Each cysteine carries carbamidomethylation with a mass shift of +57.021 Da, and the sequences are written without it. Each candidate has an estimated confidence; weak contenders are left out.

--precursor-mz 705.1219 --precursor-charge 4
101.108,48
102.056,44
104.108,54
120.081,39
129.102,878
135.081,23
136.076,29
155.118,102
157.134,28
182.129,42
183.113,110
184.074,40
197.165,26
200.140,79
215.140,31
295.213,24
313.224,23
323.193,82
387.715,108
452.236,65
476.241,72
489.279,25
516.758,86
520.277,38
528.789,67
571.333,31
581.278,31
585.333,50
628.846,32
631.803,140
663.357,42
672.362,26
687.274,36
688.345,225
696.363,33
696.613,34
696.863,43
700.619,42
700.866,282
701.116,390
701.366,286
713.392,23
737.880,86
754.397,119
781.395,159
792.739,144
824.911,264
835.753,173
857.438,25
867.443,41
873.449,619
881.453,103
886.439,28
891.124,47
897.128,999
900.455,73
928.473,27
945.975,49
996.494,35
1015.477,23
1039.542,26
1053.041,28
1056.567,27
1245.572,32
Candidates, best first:
1. KALEDRLTELSSVLTEEEERSRGLG (prob. 0.99)
Mods: none; Theoretical neutral mass: 2816.4516 Da; Error: +2.5 ppm; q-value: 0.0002
Matched peaks: 489.28 y5 | 323.19 y6^2+ | 387.72 y7^2+ | 452.24 y8^2+ | 516.76 y9^2+ | 581.28 y10^2+ | 631.80 y11^2+ | 688.35 y12^2+ | 737.88 y13^2+ | 781.40 y14^2+ | 824.91 y15^2+ | 881.45 y16^2+ | 945.98 y17^2+ | 996.49 y18^2+ | 1053.04 y19^2+ | 754.40 y20^3+ | 792.74 y21^3+ | 835.75 y22^3+ | 873.45 y23^3+ | 897.13 y24^3+ | 200.14 b2 | 313.22 b3 | 713.39 b6 | 1056.57 b9 | 528.79 b9^2+ | 585.33 b10^2+ | 628.85 b11^2+ | 672.36 b12^2+ | 886.44 y8-17 | 1015.48 y9-17 | 1245.57 y11-17 | 182.13 b2-18 | 183.11 b2-17 | 295.21 b3-18 | 696.36 b6-17 | 1039.54 b9-17 | 520.28 b9-17^2+ | 663.36 b12-18^2+ | 101.11 a1 | 700.62 p-18^4+ | 700.87 p-17^4+ | 215.14 int LT | 102.06 immonium E | 701.12 p-17^4+ M+1 | 701.37 p-17^4+ M+2

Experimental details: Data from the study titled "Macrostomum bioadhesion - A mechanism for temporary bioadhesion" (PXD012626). The sample originates from Macrostomum lignano. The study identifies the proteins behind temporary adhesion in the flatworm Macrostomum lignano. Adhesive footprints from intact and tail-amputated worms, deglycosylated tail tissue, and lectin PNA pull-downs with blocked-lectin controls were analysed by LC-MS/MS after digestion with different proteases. Conditions of this sample: strain: DV1; material: tail tissue; extract: deglycosylated. Digest: Lys-N. Recorded with HCD fragmentation (instrument: Q Exactive).